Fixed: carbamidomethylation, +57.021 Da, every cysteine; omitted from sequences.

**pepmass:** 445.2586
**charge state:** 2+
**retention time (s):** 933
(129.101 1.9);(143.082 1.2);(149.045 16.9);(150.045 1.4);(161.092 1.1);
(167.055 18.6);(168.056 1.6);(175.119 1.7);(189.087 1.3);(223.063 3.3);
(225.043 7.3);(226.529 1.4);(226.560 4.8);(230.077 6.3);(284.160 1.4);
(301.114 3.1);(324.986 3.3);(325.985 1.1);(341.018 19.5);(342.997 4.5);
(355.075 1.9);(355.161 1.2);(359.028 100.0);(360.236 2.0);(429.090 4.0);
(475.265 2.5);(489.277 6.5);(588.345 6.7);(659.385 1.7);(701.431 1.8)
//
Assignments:
- y_3, 360.24
- y_4, 475.27
- y_5, 588.35
- y_6, 701.43
- b_2, 189.09
- y_1-H2O, 129.10
- b_3-H2O, 284.16
- a_2, 161.09
Peptide call: STLLDGRK
Conf.: 0.90
Could also be: n/a
Modified residues: none
Error: -0.3 ppm
Bond coverage: 4 of 7
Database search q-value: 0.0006
Observed mass: 888.503 Da
Stretches of unproven order: S1-T2, G6-K8

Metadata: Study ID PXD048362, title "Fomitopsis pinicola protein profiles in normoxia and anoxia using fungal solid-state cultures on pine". Sample origin: Fomitopsis pinicola. Proteins run briefly into SDS-PAGE, excised as a single band, trypsin digested; peptides analysed by LC-MS/MS on an Orbitrap (Q-Exactive HF / Exploris 480). Digestion enzyme: trypsin. The mass spectrometer used for acquisition was Orbitrap Exploris 480.